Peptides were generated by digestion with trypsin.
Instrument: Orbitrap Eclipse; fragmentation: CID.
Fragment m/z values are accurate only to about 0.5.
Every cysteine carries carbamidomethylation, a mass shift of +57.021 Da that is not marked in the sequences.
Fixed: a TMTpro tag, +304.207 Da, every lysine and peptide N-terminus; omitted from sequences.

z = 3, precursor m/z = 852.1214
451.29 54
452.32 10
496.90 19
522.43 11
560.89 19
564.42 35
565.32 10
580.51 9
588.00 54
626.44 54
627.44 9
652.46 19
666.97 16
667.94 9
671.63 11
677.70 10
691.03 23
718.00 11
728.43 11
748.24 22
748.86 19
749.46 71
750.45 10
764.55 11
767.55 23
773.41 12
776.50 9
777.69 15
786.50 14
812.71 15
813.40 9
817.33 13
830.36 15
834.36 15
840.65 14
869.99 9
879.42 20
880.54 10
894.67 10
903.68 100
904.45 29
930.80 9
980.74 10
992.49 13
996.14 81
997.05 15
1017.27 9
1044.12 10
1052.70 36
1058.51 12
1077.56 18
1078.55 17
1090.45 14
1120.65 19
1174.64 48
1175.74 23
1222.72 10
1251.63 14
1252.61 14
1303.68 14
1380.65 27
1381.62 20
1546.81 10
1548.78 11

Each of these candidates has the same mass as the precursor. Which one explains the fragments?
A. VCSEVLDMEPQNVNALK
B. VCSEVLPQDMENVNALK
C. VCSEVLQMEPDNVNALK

Chosen: C (VCSEVLQMEPDNVNALK).

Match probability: 99%
Peak annotations: 903.68 b13^2, 996.14 y15^2 or b15^2, 749.46 y4, 588.00 y8^2, 626.44 b8^2, 451.29 y1, 1174.64 y8, 1052.70 b16^2, 564.42 y2, 1380.65 b9, 1175.74 y8 13C, 691.03 b9^2, 879.42 b5, 1381.62 b9 13C, 652.46 y9^2, 1120.65 b7, 1077.56 y7, 1251.63 b8, 1303.68 y9, 992.49 b6, 718.00 y10^2, 452.32 y1 13C, 565.32 y2 13C, 880.54 b5 13C, 750.45 y4 13C